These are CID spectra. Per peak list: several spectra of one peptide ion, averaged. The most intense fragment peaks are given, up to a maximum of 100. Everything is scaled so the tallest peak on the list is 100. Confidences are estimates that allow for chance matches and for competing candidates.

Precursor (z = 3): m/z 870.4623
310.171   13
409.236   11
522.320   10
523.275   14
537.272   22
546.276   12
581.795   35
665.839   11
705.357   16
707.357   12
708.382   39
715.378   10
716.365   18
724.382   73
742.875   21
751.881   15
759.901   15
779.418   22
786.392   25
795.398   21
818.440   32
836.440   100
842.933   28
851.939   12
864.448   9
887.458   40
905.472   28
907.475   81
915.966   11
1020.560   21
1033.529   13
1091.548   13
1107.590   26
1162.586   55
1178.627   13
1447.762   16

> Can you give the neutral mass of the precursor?
Mass (neutral) 2608.365 Da, computed as (m/z − 1.00728) × 3.

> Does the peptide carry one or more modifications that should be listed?
The answer is no.

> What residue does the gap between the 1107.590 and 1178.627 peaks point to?
Observed 71.037, residue mass 71.037, matched to alanine (A).

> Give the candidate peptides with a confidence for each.
1. AHPVGATAISWAPATASLAGAGELVYK (99%)

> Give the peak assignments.
310.171 y2; 409.236 y3; 522.320 y4; 708.382 y6; 779.418 y7; 836.440 y8; 907.475 y9; 1020.560 y10; 1107.590 y11; 1178.627 y12; 1447.762 y15; 724.382 y15^2+; 759.901 y16^2+; 705.357 b8; 818.440 b9; 905.472 b10; 1091.548 b11; 546.276 b11^2+; 1162.586 b12; 581.795 b12^2+; 665.839 b14^2+; 716.365 b15^2+; 751.881 b16^2+; 795.398 b17^2+; 851.939 b18^2+; 887.458 b19^2+; 915.966 b20^2+; 715.378 y15-H2O^2+; 537.272 b11-H2O^2+; 707.357 b15-H2O^2+; 742.875 b16-H2O^2+; 786.392 b17-H2O^2+; 842.933 b18-H2O^2+; 864.448 precursor-H2O^3+

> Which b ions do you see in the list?
b8, b9, b10, b11, b12, b14, b15, b16, b17, b18, b19 and b20.

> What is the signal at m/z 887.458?
The m/z 887.458 peak is b19^2+, meaning the first 19 residues (AHPVGATAISWAPATASLA), charge 2+.